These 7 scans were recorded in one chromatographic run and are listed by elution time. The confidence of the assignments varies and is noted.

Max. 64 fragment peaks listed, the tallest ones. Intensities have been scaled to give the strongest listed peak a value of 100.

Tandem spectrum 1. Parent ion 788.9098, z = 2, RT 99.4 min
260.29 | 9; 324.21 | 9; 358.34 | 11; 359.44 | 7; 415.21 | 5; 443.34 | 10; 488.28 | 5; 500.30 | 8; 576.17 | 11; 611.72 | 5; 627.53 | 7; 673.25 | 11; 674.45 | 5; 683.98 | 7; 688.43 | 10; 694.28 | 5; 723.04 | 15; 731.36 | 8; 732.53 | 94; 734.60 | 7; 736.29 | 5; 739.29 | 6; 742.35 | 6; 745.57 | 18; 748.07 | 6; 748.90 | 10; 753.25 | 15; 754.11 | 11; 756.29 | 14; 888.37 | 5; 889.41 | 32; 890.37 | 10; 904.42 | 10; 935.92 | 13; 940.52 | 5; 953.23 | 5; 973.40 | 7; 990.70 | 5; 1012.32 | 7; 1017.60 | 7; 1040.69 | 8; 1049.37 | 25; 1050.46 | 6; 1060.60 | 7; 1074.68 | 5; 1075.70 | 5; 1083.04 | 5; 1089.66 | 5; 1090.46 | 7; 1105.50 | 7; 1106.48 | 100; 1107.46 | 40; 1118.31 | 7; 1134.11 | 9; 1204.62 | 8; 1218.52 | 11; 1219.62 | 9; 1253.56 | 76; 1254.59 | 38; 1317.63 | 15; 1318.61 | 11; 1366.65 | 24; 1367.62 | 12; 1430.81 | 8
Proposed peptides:
1. LPLFGC(cam)TDS(fo)AQVLK | 0.80
2. other | 0.20
Peak labels:
260.29 | 9 "y2"; 324.21 | 9 "b3"; 358.34 | 11 "unassigned"; 359.44 | 7 "unassigned"; 415.21 | 5 "unassigned"; 443.34 | 10 "a4"; 488.28 | 5 "unassigned"; 500.30 | 8 "a5"; 576.17 | 11 "unassigned"; 611.72 | 5 "unassigned"; 627.53 | 7 "unassigned"; 673.25 | 11 "y6"; 674.45 | 5 "unassigned"; 683.98 | 7 "y12(2+)"; 688.43 | 10 "b6"; 694.28 | 5 "unassigned"; 723.04 | 15 "unassigned"; 731.36 | 8 "unassigned"; 732.53 | 94 "y13(2+)"; 734.60 | 7 "unassigned"; 736.29 | 5 "unassigned"; 739.29 | 6 "unassigned"; 742.35 | 6 "unassigned"; 745.57 | 18 "unassigned"; 748.07 | 6 "unassigned"; 748.90 | 10 "unassigned"; 753.25 | 15 "unassigned"; 754.11 | 11 "unassigned"; 756.29 | 14 "unassigned"; 888.37 | 5 "unassigned"; 889.41 | 32 "y8"; 890.37 | 10 "y8+i"; 904.42 | 10 "b8"; 935.92 | 13 "unassigned"; 940.52 | 5 "unassigned"; 953.23 | 5 "unassigned"; 973.40 | 7 "unassigned"; 990.70 | 5 "unassigned"; 1012.32 | 7 "unassigned"; 1017.60 | 7 "unassigned"; 1040.69 | 8 "unassigned"; 1049.37 | 25 "y9"; 1050.46 | 6 "y9+i"; 1060.60 | 7 "unassigned"; 1074.68 | 5 "unassigned"; 1075.70 | 5 "unassigned"; 1083.04 | 5 "unassigned"; 1089.66 | 5 "unassigned"; 1090.46 | 7 "b10"; 1105.50 | 7 "unassigned"; 1106.48 | 100 "y10"; 1107.46 | 40 "y10+i"; 1118.31 | 7 "unassigned"; 1134.11 | 9 "unassigned"; 1204.62 | 8 "unassigned"; 1218.52 | 11 "b11"; 1219.62 | 9 "b11+i"; 1253.56 | 76 "y11"; 1254.59 | 38 "y11+i"; 1317.63 | 15 "b12"; 1318.61 | 11 "b12+i"; 1366.65 | 24 "y12"; 1367.62 | 12 "y12+i"; 1430.81 | 8 "b13"

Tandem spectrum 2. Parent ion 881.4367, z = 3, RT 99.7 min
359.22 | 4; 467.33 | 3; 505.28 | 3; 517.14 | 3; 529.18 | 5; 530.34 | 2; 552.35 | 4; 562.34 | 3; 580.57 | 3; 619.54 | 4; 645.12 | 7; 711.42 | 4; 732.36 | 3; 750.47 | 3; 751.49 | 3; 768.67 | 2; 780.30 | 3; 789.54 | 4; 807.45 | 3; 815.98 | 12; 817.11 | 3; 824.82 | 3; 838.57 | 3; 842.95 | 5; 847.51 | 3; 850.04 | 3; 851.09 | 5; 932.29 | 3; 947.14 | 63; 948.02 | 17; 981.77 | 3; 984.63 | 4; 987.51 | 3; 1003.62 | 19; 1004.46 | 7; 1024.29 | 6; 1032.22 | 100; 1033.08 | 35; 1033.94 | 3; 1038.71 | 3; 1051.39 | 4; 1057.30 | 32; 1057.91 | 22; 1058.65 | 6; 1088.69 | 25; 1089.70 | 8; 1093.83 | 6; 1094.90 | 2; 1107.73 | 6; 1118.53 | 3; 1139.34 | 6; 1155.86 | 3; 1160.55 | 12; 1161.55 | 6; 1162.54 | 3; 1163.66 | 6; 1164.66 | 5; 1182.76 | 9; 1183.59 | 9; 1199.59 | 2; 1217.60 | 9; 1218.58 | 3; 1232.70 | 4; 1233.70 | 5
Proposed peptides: not identified

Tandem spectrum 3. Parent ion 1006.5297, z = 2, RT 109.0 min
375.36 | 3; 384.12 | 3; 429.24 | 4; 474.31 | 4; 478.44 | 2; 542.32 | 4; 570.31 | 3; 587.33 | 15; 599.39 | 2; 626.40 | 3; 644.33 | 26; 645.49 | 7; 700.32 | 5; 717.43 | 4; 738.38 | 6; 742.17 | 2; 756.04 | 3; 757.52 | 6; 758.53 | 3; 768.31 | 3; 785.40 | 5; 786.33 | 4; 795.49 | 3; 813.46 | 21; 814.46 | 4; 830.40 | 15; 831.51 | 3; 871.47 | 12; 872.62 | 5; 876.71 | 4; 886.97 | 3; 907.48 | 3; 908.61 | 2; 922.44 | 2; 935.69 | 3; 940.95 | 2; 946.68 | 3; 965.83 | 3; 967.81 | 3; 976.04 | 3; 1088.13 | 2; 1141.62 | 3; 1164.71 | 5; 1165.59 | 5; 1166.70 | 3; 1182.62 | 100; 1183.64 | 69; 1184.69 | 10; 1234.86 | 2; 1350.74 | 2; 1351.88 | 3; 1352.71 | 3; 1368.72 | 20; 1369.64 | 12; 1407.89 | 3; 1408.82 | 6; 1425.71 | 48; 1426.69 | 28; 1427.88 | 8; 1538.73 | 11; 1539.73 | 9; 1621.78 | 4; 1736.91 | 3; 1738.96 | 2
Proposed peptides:
1. IFNVLGE(cam)PVDNLGPVDTR | 0.35
2. other | 0.65
Peak labels:
375.36 | 3 "unassigned"; 384.12 | 3 "unassigned"; 429.24 | 4 "unassigned"; 474.31 | 4 "b4"; 478.44 | 2 "unassigned"; 542.32 | 4 "unassigned"; 570.31 | 3 "unassigned"; 587.33 | 15 "y5 or b5"; 599.39 | 2 "unassigned"; 626.40 | 3 "unassigned"; 644.33 | 26 "y6 or b6"; 645.49 | 7 "unassigned"; 700.32 | 5 "unassigned"; 717.43 | 4 "unassigned"; 738.38 | 6 "unassigned"; 742.17 | 2 "unassigned"; 756.04 | 3 "unassigned"; 757.52 | 6 "y7"; 758.53 | 3 "y7+i"; 768.31 | 3 "unassigned"; 785.40 | 5 "unassigned"; 786.33 | 4 "unassigned"; 795.49 | 3 "unassigned"; 813.46 | 21 "b7-NH3"; 814.46 | 4 "b7-NH3+i"; 830.40 | 15 "b7"; 831.51 | 3 "b7+i"; 871.47 | 12 "y8"; 872.62 | 5 "y8+i"; 876.71 | 4 "unassigned"; 886.97 | 3 "unassigned"; 907.48 | 3 "unassigned"; 908.61 | 2 "unassigned"; 922.44 | 2 "unassigned"; 935.69 | 3 "unassigned"; 940.95 | 2 "unassigned"; 946.68 | 3 "unassigned"; 965.83 | 3 "unassigned"; 967.81 | 3 "unassigned"; 976.04 | 3 "unassigned"; 1088.13 | 2 "unassigned"; 1141.62 | 3 "b10"; 1164.71 | 5 "y11-H2O"; 1165.59 | 5 "y11-NH3"; 1166.70 | 3 "y11-NH3+i"; 1182.62 | 100 "y11"; 1183.64 | 69 "y11+i"; 1184.69 | 10 "unassigned"; 1234.86 | 2 "unassigned"; 1350.74 | 2 "unassigned"; 1351.88 | 3 "unassigned"; 1352.71 | 3 "unassigned"; 1368.72 | 20 "y12 or b12"; 1369.64 | 12 "unassigned"; 1407.89 | 3 "unassigned"; 1408.82 | 6 "unassigned"; 1425.71 | 48 "y13"; 1426.69 | 28 "y13+i"; 1427.88 | 8 "unassigned"; 1538.73 | 11 "y14"; 1539.73 | 9 "y14+i"; 1621.78 | 4 "b15"; 1736.91 | 3 "b16"; 1738.96 | 2 "unassigned"

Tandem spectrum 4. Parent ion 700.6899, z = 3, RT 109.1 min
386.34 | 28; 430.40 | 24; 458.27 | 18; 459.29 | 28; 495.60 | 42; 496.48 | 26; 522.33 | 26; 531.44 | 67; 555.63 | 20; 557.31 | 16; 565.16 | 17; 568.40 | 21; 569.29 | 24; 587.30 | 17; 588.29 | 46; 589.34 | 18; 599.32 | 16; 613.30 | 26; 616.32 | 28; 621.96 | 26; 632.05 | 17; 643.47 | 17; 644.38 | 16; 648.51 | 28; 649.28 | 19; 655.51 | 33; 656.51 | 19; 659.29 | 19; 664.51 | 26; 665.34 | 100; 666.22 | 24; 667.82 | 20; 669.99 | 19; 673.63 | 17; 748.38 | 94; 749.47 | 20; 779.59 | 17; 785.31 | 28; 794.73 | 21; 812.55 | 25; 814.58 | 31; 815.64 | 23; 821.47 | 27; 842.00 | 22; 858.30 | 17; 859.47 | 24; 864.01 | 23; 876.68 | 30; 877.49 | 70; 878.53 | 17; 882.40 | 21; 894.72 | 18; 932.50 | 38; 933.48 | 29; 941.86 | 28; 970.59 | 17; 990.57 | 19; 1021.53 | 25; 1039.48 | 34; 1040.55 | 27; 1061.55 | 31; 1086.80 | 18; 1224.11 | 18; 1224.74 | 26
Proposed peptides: unassigned

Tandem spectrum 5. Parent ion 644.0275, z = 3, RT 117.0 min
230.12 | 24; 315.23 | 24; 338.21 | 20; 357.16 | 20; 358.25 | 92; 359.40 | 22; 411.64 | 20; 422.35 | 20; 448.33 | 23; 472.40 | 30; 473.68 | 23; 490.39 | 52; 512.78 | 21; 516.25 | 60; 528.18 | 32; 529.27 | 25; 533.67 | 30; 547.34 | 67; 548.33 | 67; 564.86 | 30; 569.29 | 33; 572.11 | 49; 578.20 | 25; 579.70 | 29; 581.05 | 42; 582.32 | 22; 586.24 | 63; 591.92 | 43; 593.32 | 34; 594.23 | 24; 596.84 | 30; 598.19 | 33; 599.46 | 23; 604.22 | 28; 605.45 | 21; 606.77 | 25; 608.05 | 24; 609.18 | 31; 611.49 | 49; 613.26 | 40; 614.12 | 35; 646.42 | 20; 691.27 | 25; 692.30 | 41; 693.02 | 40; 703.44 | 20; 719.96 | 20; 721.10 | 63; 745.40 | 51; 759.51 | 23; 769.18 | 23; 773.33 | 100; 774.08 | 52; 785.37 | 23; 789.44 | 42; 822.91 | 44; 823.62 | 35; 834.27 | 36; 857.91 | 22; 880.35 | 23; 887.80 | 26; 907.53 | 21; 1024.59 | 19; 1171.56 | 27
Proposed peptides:
1. GVEVGLAH(cam)GFFLVGPFVK | 0.70
2. other | 0.30
Peak labels:
230.12 | 24 "unassigned"; 315.23 | 24 "unassigned"; 338.21 | 20 "unassigned"; 357.16 | 20 "unassigned"; 358.25 | 92 "unassigned"; 359.40 | 22 "unassigned"; 411.64 | 20 "unassigned"; 422.35 | 20 "unassigned"; 448.33 | 23 "unassigned"; 472.40 | 30 "unassigned"; 473.68 | 23 "unassigned"; 490.39 | 52 "y4"; 512.78 | 21 "b10(2+)"; 516.25 | 60 "y14(3+)"; 528.18 | 32 "unassigned"; 529.27 | 25 "unassigned"; 533.67 | 30 "unassigned"; 547.34 | 67 "y5"; 548.33 | 67 "unassigned"; 564.86 | 30 "unassigned"; 569.29 | 33 "unassigned"; 572.11 | 49 "unassigned"; 578.20 | 25 "unassigned"; 579.70 | 29 "unassigned"; 581.05 | 42 "unassigned"; 582.32 | 22 "unassigned"; 586.24 | 63 "b11(2+)"; 591.92 | 43 "unassigned"; 593.32 | 34 "unassigned"; 594.23 | 24 "unassigned"; 596.84 | 30 "unassigned"; 598.19 | 33 "unassigned"; 599.46 | 23 "unassigned"; 604.22 | 28 "unassigned"; 605.45 | 21 "unassigned"; 606.77 | 25 "unassigned"; 608.05 | 24 "unassigned"; 609.18 | 31 "unassigned"; 611.49 | 49 "unassigned"; 613.26 | 40 "unassigned"; 614.12 | 35 "unassigned"; 646.42 | 20 "y6"; 691.27 | 25 "unassigned"; 692.30 | 41 "b13(2+)"; 693.02 | 40 "unassigned"; 703.44 | 20 "unassigned"; 719.96 | 20 "unassigned"; 721.10 | 63 "b14(2+)"; 745.40 | 51 "y13(2+)"; 759.51 | 23 "y7"; 769.18 | 23 "unassigned"; 773.33 | 100 "y14(2+)"; 774.08 | 52 "unassigned"; 785.37 | 23 "unassigned"; 789.44 | 42 "unassigned"; 822.91 | 44 "y15(2+)"; 823.62 | 35 "unassigned"; 834.27 | 36 "unassigned"; 857.91 | 22 "unassigned"; 880.35 | 23 "unassigned"; 887.80 | 26 "y16(2+)"; 907.53 | 21 "unassigned"; 1024.59 | 19 "b10"; 1171.56 | 27 "b11"

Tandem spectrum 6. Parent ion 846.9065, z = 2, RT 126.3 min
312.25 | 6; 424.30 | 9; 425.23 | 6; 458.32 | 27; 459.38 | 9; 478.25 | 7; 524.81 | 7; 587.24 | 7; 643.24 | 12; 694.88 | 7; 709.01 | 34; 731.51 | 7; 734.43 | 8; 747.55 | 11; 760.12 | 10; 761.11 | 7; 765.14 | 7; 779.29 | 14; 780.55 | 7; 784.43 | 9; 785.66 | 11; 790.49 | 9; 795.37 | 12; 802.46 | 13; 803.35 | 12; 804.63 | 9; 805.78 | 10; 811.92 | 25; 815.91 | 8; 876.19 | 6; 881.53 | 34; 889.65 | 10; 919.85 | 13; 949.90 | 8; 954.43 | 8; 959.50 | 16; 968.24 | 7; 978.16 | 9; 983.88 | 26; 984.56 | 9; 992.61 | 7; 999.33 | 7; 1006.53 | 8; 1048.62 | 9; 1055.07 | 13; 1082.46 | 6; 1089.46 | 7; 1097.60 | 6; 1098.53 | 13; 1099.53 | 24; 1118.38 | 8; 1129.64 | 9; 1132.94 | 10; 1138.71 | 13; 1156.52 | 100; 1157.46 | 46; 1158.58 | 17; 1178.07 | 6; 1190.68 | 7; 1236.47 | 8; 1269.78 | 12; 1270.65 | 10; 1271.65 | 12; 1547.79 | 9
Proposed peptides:
1. EFFLGW(diox)FM(ox)EPLTK | 0.90
Peak labels:
312.25 | 6 "unassigned"; 424.30 | 9 "b3"; 425.23 | 6 "unassigned"; 458.32 | 27 "y4"; 459.38 | 9 "y4+i"; 478.25 | 7 "unassigned"; 524.81 | 7 "unassigned"; 587.24 | 7 "y5"; 643.24 | 12 "unassigned"; 694.88 | 7 "unassigned"; 709.01 | 34 "y11(2+)"; 731.51 | 7 "unassigned"; 734.43 | 8 "y6"; 747.55 | 11 "unassigned"; 760.12 | 10 "unassigned"; 761.11 | 7 "unassigned"; 765.14 | 7 "unassigned"; 779.29 | 14 "unassigned"; 780.55 | 7 "unassigned"; 784.43 | 9 "unassigned"; 785.66 | 11 "unassigned"; 790.49 | 9 "unassigned"; 795.37 | 12 "unassigned"; 802.46 | 13 "unassigned"; 803.35 | 12 "unassigned"; 804.63 | 9 "unassigned"; 805.78 | 10 "unassigned"; 811.92 | 25 "unassigned"; 815.91 | 8 "unassigned"; 876.19 | 6 "unassigned"; 881.53 | 34 "y7"; 889.65 | 10 "unassigned"; 919.85 | 13 "unassigned"; 949.90 | 8 "unassigned"; 954.43 | 8 "unassigned"; 959.50 | 16 "b7"; 968.24 | 7 "unassigned"; 978.16 | 9 "unassigned"; 983.88 | 26 "unassigned"; 984.56 | 9 "unassigned"; 992.61 | 7 "unassigned"; 999.33 | 7 "unassigned"; 1006.53 | 8 "unassigned"; 1048.62 | 9 "unassigned"; 1055.07 | 13 "unassigned"; 1082.46 | 6 "y8-NH3"; 1089.46 | 7 "b8-NH3"; 1097.60 | 6 "unassigned"; 1098.53 | 13 "unassigned"; 1099.53 | 24 "y8"; 1118.38 | 8 "unassigned"; 1129.64 | 9 "unassigned"; 1132.94 | 10 "unassigned"; 1138.71 | 13 "unassigned"; 1156.52 | 100 "y9"; 1157.46 | 46 "y9+i"; 1158.58 | 17 "unassigned"; 1178.07 | 6 "unassigned"; 1190.68 | 7 "unassigned"; 1236.47 | 8 "unassigned"; 1269.78 | 12 "y10"; 1270.65 | 10 "y10+i"; 1271.65 | 12 "unassigned"; 1547.79 | 9 "unassigned"

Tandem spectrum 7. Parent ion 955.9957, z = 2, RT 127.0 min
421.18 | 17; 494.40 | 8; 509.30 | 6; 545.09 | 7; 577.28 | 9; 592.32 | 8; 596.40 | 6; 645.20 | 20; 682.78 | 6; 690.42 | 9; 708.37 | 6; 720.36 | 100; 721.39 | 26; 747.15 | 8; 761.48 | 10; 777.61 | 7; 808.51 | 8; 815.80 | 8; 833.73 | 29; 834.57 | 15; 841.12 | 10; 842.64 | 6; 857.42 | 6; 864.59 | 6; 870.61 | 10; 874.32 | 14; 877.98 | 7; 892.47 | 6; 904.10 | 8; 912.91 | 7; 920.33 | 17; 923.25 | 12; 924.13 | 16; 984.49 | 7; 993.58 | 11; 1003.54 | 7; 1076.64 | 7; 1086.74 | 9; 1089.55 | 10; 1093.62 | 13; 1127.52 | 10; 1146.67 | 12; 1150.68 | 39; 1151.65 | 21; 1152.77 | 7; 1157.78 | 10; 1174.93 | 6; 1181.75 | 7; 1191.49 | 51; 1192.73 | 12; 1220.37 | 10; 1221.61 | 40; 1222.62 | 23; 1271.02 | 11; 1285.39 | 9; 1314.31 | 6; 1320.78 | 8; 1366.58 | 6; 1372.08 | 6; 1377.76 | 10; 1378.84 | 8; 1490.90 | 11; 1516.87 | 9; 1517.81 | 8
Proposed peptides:
1. W(diox)AMLGVAGM(ox)LLPEVFTK | 0.55
2. WAM(diox)LGVAGM(ox)LLPEVFTK | 0.35
Peak labels (best match):
421.18 | 17 "b3"; 494.40 | 8 "y4"; 509.30 | 6 "unassigned"; 545.09 | 7 "unassigned"; 577.28 | 9 "unassigned"; 592.32 | 8 "unassigned"; 596.40 | 6 "unassigned"; 645.20 | 20 "unassigned"; 682.78 | 6 "unassigned"; 690.42 | 9 "b6"; 708.37 | 6 "unassigned"; 720.36 | 100 "y6"; 721.39 | 26 "y6+i"; 747.15 | 8 "unassigned"; 761.48 | 10 "b7"; 777.61 | 7 "unassigned"; 808.51 | 8 "unassigned"; 815.80 | 8 "unassigned"; 833.73 | 29 "unassigned"; 834.57 | 15 "unassigned"; 841.12 | 10 "unassigned"; 842.64 | 6 "unassigned"; 857.42 | 6 "unassigned"; 864.59 | 6 "unassigned"; 870.61 | 10 "unassigned"; 874.32 | 14 "unassigned"; 877.98 | 7 "unassigned"; 892.47 | 6 "unassigned"; 904.10 | 8 "unassigned"; 912.91 | 7 "unassigned"; 920.33 | 17 "unassigned"; 923.25 | 12 "unassigned"; 924.13 | 16 "unassigned"; 984.49 | 7 "unassigned"; 993.58 | 11 "unassigned"; 1003.54 | 7 "unassigned"; 1076.64 | 7 "y9-NH3"; 1086.74 | 9 "unassigned"; 1089.55 | 10 "unassigned"; 1093.62 | 13 "y9"; 1127.52 | 10 "unassigned"; 1146.67 | 12 "unassigned"; 1150.68 | 39 "y10"; 1151.65 | 21 "y10+i"; 1152.77 | 7 "unassigned"; 1157.78 | 10 "unassigned"; 1174.93 | 6 "unassigned"; 1181.75 | 7 "unassigned"; 1191.49 | 51 "b11"; 1192.73 | 12 "unassigned"; 1220.37 | 10 "unassigned"; 1221.61 | 40 "y11"; 1222.62 | 23 "y11+i"; 1271.02 | 11 "unassigned"; 1285.39 | 9 "unassigned"; 1314.31 | 6 "unassigned"; 1320.78 | 8 "y12"; 1366.58 | 6 "unassigned"; 1372.08 | 6 "unassigned"; 1377.76 | 10 "y13"; 1378.84 | 8 "y13+i"; 1490.90 | 11 "y14"; 1516.87 | 9 "b14"; 1517.81 | 8 "b14+i"

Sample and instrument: Biological source: Arabidopsis thaliana. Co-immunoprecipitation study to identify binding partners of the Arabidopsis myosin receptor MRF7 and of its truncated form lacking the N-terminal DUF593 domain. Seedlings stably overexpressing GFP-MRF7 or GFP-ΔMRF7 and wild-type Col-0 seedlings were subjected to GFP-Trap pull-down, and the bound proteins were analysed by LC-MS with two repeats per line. Sample details: strain: Col-0; material: whole seedlings; genotype: wild type; treatment: GFP-Trap pull-down; time: 2 weeks; medium: half-strength MS agar; extract: GFP-Trap co-immunoprecipitate, in-gel trypsin digest. Peptides were generated by digestion with trypsin. For these measurements the instrument was LTQ Orbitrap Velos and fragmentation was done by CID. Fragments were measured at unit resolution, so match them within 0.5 m/z.